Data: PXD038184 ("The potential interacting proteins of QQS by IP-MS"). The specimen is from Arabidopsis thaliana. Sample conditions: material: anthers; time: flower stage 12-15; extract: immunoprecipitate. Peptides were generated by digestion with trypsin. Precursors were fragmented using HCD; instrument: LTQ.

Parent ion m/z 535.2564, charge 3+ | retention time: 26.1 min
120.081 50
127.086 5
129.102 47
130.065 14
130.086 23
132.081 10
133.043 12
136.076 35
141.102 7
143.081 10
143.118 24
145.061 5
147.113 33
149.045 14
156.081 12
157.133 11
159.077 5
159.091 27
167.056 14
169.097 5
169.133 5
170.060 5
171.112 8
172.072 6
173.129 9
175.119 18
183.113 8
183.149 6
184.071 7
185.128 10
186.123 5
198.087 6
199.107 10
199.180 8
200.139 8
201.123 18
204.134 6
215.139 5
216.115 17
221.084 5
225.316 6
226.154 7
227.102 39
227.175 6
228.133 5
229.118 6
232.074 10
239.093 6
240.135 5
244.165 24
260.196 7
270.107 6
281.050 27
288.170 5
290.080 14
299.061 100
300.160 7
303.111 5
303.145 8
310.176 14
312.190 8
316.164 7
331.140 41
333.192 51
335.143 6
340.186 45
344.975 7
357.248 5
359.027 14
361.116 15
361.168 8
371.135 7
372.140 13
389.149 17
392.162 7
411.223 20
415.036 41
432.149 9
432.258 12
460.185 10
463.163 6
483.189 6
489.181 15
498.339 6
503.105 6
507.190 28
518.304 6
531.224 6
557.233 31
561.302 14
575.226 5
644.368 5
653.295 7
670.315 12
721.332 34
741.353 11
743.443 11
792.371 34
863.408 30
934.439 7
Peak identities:
147.11: y1 +K
333.19: y2 +W
432.26: y3 +V
561.30: y4 +E
721.33: y5 +C(cam)
361.17: y5^2
792.37: y6 +A
863.41: y7 +A
934.44: y8 +A
331.14: b2 +(cam)-WS
557.23: b4 +PE
670.32: b5 +L
741.35: b6 +A
129.10: y1-H2O
130.09: y1-NH3
316.16: y2-NH3
216.12: a1
303.15: a2
303.11: int. AAC(cam)
340.19: int. PEL
361.12: int. AC(cam)E
371.14: int. C(cam)EV-H2O
389.15: int. C(cam)EV
411.22: int. PELA
460.19: int. AC(cam)EV
575.23: int. C(cam)EVW
133.04: C(cam) immonium
159.09: W immonium
Call: (cam)-WSPELAAAC(cam)EVWK
Estimated confidence: likely, 70%
Other candidates: anything else (long shot, 30%)